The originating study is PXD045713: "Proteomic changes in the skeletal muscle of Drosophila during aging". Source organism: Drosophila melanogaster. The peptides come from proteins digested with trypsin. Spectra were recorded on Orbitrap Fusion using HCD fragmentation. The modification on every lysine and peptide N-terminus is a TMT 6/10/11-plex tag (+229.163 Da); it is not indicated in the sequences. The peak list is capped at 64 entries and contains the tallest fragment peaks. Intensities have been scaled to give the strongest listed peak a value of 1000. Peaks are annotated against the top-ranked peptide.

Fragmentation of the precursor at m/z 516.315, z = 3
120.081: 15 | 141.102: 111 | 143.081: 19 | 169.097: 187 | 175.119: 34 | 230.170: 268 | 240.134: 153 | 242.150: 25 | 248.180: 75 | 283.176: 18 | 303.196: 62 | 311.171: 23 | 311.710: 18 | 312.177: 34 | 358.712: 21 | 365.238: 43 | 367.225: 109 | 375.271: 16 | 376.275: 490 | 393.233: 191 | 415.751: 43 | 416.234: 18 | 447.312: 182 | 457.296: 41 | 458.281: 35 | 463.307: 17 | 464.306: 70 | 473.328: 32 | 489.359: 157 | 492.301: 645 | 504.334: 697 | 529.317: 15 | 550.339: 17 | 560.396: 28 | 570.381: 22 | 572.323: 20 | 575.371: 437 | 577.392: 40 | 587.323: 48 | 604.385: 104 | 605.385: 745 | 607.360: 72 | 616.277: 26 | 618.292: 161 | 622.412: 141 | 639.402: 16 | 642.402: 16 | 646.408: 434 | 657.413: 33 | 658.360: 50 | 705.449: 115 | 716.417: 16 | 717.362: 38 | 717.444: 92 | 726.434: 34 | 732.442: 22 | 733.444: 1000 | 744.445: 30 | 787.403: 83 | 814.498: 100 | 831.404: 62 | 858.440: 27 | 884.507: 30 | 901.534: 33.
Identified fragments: 141.102 is internal PA-CO | 143.081 is internal AA | 169.097 is internal PA | 230.170 is tag ion | 240.134 is internal PAA | 242.150 is internal LQ | 311.171 is internal PAAA | 365.238 is a1 | 376.275 is y1 | 393.233 is b1 | 447.312 is y2 | 464.306 is a2 | 492.301 is b2 | 504.334 is y3 | 575.371 is y4 | 577.392 is a3 | 605.385 is b3 | 646.408 is y5 | 705.449 is a4 | 716.417 is b4-NH3 | 717.444 is y6 | 733.444 is b4 | 814.498 is y7 | 884.507 is b6-NH3 | 901.534 is b6
Sequence: YVLQPAAAGAK
Certainty: firm
Mods: only the fixed ones | Elemental formula: C66[13C]8H121N15[15N]2O18 | Matched intensity: 77% | Backbone bonds with an ion: 10 of 10 | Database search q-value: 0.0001 | Protein: ATPase family AAA domain-containing protein 3A homolog (bor, Q9VEX6) | Protein positions: 498-508